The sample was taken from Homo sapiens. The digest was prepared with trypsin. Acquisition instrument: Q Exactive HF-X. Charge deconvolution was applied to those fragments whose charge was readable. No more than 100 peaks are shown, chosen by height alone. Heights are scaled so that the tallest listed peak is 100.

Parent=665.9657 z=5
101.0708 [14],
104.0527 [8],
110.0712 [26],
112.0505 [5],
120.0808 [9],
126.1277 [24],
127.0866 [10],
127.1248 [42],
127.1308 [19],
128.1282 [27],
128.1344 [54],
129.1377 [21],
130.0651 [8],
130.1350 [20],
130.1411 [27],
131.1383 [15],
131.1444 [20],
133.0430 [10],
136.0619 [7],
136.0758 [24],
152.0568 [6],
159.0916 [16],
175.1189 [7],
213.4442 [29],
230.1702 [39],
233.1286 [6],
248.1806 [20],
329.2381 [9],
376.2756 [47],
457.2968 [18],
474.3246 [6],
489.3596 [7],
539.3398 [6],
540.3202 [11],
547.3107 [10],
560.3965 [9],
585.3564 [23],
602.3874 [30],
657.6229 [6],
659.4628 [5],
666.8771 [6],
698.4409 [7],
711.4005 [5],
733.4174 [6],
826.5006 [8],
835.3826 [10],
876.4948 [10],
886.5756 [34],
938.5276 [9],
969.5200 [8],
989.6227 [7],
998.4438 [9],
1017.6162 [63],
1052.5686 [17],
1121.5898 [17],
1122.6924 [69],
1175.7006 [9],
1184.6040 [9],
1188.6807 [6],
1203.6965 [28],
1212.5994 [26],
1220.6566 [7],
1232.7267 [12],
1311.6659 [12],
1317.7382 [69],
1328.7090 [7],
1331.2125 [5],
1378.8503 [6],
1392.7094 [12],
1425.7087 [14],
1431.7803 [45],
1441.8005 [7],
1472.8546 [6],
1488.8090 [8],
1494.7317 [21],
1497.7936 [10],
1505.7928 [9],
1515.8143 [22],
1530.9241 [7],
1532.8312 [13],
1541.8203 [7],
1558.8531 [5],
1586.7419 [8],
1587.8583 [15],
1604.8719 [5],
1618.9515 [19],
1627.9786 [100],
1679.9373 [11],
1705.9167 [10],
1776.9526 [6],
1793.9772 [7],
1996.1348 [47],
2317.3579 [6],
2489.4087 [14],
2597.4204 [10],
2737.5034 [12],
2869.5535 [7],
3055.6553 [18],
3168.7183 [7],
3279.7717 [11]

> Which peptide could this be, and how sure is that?
[TMT6plex]-AVSHSLNNC[Carbamidomethyl]VNC[Carbamidomethyl]LPGQK[TMT6plex]DVDVALK[TMT6plex] (near certain)

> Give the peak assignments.
y1 +K[TMT6plex] 376.2756
y2 +L 489.3596
y3 +A 560.3965
y4 +V 659.4628
y10 1530.9241
y11 +P 1627.9786
b5 711.4005
b7 +LN 938.5276
b8 +N 1052.5686
b9 +C[Carbamidomethyl] 1212.5994
b10 +V 1311.6659
b11 +N 1425.7087
a9 1184.6040
imm. Q 101.0708
imm. H 110.0712
imm. C(cam) 133.0430
whole tag 230.1702
tag reporter 126.1277
tag reporter 127.1248
tag reporter 127.1308
tag reporter 128.1282
tag reporter 128.1344
tag reporter 129.1377
tag reporter 130.1350
tag reporter 130.1411
tag reporter 131.1383
tag reporter 131.1444